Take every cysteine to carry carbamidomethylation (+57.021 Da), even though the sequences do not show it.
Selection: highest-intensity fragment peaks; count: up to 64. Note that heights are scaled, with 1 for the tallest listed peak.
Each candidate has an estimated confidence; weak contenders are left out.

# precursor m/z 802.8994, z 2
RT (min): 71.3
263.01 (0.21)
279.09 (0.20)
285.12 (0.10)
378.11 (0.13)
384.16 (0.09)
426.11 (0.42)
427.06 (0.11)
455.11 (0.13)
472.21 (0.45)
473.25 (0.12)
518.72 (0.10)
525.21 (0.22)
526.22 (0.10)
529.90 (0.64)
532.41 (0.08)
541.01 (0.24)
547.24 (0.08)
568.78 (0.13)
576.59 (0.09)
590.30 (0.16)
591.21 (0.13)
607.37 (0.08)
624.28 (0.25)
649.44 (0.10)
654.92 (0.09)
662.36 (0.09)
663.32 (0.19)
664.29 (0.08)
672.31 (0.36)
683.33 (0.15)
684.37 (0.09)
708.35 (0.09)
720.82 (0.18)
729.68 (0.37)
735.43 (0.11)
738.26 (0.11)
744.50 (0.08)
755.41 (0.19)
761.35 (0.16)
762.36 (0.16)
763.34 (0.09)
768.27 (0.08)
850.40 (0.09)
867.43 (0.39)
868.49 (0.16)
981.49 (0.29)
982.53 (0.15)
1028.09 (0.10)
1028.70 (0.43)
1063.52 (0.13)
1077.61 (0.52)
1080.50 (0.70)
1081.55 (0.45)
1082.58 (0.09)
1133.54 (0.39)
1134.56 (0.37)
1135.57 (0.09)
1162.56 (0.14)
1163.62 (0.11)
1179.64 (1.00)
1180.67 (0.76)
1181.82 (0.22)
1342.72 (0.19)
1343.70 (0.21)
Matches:
1. ATKGNPNIANVVYDE: firm, 99%
Mods: none
Chemical formula: C69H109N19O25
Matched intensity: 54%
Protein: Uncharacterized hydrolase C25B8.12c (SPAC25B8.12c, Q9UTA6)
Residues: 110-124
Protein's organism: Schizosaccharomyces pombe
Residues whose order the peaks leave open: A1-N5, P6-N7, I8-A9, D14-E15
Peak identities: 263.01 y2, 426.11 y3, 525.21 y4, 624.28 y5, 738.26 y6, 1133.54 y10, 472.21 b5, 683.33 b7, 867.43 b9, 981.49 b10, 1080.50 b11, 1179.64 b12, 1342.72 b13, 672.31 b13++, 455.11 b5-NH3, 850.40 b9-NH3, 1063.52 b11-NH3, 1162.56 b12-NH3, 427.06 y3 M+1, 473.25 b5 M+1, 526.22 y4 M+1, 868.49 b9 M+1, 982.53 b10 M+1, 1081.55 b11 M+1, 1163.62 b12-NH3 M+1, 1180.67 b12 M+1

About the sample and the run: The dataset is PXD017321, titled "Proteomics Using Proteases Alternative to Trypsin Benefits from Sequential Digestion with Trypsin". The analysed material came from Schizosaccharomyces pombe OY26. Sample details: strain: oy26; material: whole cell lysate; extract: in-gel digest with GluC. Protein cleavage by Glu-C. The fragmentation method was CID, and the measurements were made on LTQ Orbitrap Elite. Fragment masses are of low resolution, good to about 0.5 m/z.